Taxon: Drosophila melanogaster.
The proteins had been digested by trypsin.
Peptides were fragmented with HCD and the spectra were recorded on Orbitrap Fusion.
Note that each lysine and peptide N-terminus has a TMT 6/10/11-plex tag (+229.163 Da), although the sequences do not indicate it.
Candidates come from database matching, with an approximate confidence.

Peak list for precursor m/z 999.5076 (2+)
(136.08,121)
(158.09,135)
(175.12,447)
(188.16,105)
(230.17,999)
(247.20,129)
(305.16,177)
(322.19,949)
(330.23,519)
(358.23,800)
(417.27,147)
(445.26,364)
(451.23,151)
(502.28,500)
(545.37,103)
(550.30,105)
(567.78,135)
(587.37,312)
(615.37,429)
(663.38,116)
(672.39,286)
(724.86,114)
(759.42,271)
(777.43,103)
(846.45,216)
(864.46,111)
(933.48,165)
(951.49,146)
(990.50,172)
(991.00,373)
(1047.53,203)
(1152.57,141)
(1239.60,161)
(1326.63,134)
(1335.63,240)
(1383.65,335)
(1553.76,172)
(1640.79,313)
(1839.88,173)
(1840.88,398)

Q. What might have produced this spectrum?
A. QSGLGSSSNSSNLVEFR
Estimated confidence: very high
Could also be: -

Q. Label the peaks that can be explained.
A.
m/z 158.09: y1-NH3
m/z 175.12: y1
m/z 230.17: tag ion
m/z 305.16: y2-NH3
m/z 322.19: y2
m/z 330.23: a1
m/z 358.23: b1
m/z 417.27: a2
m/z 445.26: b2
m/z 451.23: y3
m/z 502.28: b3
m/z 550.30: y4
m/z 567.78: y10-H2O++
m/z 587.37: a4
m/z 615.37: b4
m/z 663.38: y5
m/z 672.39: b5
m/z 759.42: b6
m/z 777.43: y6
m/z 846.45: b7
m/z 864.46: y7
m/z 933.48: b8
m/z 951.49: y8
m/z 990.50: precursor-H2O++
m/z 991.00: precursor-NH3++
m/z 1047.53: b9
m/z 1152.57: y10
m/z 1239.60: y11
m/z 1326.63: y12
m/z 1335.63: b12
m/z 1383.65: y13
m/z 1553.76: y15
m/z 1640.79: y16

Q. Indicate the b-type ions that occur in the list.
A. b1, b2, b3, b4, b5, b6, b7, b8, b9 and b12.

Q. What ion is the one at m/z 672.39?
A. Peak at m/z 672.39, assigned b5: the first 5 residues (QSGLG), charge 1+.